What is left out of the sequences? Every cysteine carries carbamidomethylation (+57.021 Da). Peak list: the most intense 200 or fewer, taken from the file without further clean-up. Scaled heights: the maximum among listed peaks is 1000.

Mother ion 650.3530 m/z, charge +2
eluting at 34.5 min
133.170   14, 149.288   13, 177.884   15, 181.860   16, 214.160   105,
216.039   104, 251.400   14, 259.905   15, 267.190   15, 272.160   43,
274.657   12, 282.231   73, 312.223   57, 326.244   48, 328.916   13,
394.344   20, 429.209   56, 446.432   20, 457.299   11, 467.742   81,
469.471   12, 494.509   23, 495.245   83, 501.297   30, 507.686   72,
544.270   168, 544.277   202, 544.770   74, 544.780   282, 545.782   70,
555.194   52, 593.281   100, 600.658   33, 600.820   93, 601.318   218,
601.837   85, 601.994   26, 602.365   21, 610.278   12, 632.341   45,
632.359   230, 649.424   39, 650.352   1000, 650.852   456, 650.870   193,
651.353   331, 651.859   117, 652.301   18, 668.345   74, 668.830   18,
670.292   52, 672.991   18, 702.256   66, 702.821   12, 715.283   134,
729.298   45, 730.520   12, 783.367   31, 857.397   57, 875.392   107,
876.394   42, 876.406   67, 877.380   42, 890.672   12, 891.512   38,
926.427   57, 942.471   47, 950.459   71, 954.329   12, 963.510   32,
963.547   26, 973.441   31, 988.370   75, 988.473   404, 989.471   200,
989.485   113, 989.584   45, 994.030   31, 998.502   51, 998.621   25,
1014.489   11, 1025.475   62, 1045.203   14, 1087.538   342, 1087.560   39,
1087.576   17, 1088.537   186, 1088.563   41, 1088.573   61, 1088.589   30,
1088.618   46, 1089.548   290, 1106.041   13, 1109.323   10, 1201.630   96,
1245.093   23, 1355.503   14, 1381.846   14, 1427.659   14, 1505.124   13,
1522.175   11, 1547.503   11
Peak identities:
- 632.359: y5
- 875.392: y6 +Y[Phospho]
- 988.473: y7 +L
- 1087.538: y8 +V
- 544.277: y8++
- 600.820: y9++ +L
- 312.223: b3 +VLV
- 668.345: b5 +LY[Phospho]
- 783.367: b6 +D
- 1025.475: b8 +EI
- 857.397: y6-H2O
- 650.352: p++
- 326.244: int(LVL)
- 216.039: immonium Y(ph)
- 650.852: p++ 13C
- 651.353: p++ 13C2
- 651.859: p++ 13C3
- 876.394: y6 13C
- 989.471: y7 13C
- 989.485: y7 13C
- 1088.537: y8 13C
Sequence: VLVLY[Phospho]DEIKK
ID confidence: 0.50
Lower-ranked matches: VLVLY[Phospho]DELKK, 0.50
Neutral mass: 1298.691 Da

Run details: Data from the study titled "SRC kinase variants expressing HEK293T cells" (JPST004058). Sample origin: Homo sapiens. Sample conditions: strain: HEK293T; material: cell lysate; extract: TiO2 phosphopeptide enrichment. For digestion, trypsin was used.